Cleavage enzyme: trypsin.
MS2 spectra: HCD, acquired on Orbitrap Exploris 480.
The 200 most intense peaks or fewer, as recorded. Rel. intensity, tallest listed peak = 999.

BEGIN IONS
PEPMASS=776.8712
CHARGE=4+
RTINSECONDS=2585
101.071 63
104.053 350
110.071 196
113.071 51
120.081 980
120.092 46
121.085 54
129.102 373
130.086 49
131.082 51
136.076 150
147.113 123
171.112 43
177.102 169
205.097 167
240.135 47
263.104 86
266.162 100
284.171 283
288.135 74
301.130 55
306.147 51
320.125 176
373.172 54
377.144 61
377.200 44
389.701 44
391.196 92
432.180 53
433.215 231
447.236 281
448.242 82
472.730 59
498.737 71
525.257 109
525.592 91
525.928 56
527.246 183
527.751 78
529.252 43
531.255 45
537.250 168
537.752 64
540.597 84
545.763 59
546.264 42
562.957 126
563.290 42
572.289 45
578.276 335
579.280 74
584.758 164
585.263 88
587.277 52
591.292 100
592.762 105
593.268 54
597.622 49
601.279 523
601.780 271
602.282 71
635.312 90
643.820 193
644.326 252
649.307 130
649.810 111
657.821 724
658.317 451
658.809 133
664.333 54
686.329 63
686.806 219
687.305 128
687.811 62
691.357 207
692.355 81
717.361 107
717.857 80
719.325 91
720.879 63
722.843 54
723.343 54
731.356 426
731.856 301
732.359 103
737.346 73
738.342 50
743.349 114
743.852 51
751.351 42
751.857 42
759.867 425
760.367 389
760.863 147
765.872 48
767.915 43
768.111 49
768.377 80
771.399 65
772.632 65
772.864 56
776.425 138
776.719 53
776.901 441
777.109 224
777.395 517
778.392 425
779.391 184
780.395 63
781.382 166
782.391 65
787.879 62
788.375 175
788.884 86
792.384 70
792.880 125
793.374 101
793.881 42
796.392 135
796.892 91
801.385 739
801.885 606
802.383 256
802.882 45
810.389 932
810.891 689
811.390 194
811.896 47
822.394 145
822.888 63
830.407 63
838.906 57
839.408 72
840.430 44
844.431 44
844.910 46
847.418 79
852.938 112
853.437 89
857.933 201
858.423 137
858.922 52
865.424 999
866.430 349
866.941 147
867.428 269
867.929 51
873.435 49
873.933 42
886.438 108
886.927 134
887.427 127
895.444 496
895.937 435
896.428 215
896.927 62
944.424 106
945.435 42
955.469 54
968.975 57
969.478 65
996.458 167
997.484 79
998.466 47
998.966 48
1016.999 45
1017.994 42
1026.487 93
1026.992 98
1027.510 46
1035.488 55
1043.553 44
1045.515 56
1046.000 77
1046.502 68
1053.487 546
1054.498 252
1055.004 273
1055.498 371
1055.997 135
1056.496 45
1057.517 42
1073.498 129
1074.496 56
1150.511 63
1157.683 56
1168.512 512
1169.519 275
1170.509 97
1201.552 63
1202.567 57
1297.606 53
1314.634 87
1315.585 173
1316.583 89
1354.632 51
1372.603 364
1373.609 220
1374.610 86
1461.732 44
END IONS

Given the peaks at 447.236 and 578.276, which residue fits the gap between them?
Gap of 131.040 observed, consistent with residue mass 131.040 for methionine (M).

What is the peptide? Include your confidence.
KEDGTLHYEQLFGTIGFDGMSSLMYHK
ID confidence: near certain

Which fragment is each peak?
147.113: y1
284.171: y2
447.236: y3
578.276: y4
691.357: y5
389.701: y6(2+)
865.424: y7
433.215: y7(2+)
996.458: y8
498.737: y8(2+)
1053.487: y9
527.246: y9(2+)
1168.512: y10
584.758: y10(2+)
1315.585: y11
1372.603: y12
686.806: y12(2+)
743.349: y13(2+)
635.312: y17(3+)
373.172: b3
644.326: b6
781.382: b7
391.196: b7(2+)
472.730: b8(2+)
1073.498: b9
537.250: b9(2+)
1201.552: b10
601.279: b10(2+)
1314.634: b11
657.821: b11(2+)
731.356: b12(2+)
759.867: b13(2+)
810.389: b14(2+)
540.597: b14(3+)
895.444: b16(2+)
968.975: b17(2+)
1026.487: b18(2+)
129.102: y1-H2O
130.086: y1-NH3
266.162: y2-H2O
847.418: y7-H2O
1035.488: y9-H2O
1150.511: y10-H2O
240.135: b2-H2O
592.762: b10-NH3(2+)
1297.606: b11-NH3
649.307: b11-NH3(2+)
722.843: b12-NH3(2+)
751.351: b13-NH3(2+)
801.385: b14-H2O(2+)
857.933: b15-H2O(2+)
858.423: b15-NH3(2+)
886.438: b16-H2O(2+)
886.927: b16-NH3(2+)
1046.000: b19-H2O(2+)
171.112: internal IG
177.102: internal FG-CO
205.097: internal FG
263.104: internal FD
288.135: internal FGT-H2O
301.130: internal HY
306.147: internal FGT
320.125: internal GFD
377.144: internal GFDG
101.071: immonium Q
104.053: immonium M
110.071: immonium H
120.081: immonium F
136.076: immonium Y
121.085: immonium F M+1
448.242: y3 M+1
527.751: y9(2+) M+1
537.752: b9(2+) M+1
579.280: y4 M+1
585.263: y10(2+) M+1
593.268: b10-NH3(2+) M+1
601.780: b10(2+) M+1
602.282: b10(2+) M+2
649.810: b11-NH3(2+) M+1
658.317: b11(2+) M+1
687.305: y12(2+) M+1
687.811: y12(2+) M+2
692.355: y5 M+1
723.343: b12-NH3(2+) M+1
731.856: b12(2+) M+1
732.359: b12(2+) M+2
743.852: y13(2+) M+1
751.857: b13-NH3(2+) M+1
760.367: b13(2+) M+1
760.863: b13(2+) M+2
782.391: b7 M+1
801.885: b14-H2O(2+) M+1
802.383: b14-H2O(2+) M+2
802.882: b14-H2O(2+) M+3
810.891: b14(2+) M+1
811.390: b14(2+) M+2
811.896: b14(2+) M+3
858.922: b15-NH3(2+) M+1
866.430: y7 M+1
867.428: y7 M+2
887.427: b16-NH3(2+) M+1
969.478: b17(2+) M+1
1026.992: b18(2+) M+1
1046.502: b19-H2O(2+) M+1
1054.498: y9 M+1
1074.496: b9 M+1
1169.519: y10 M+1
1316.583: y11 M+1
1373.609: y12 M+1
1374.610: y12 M+2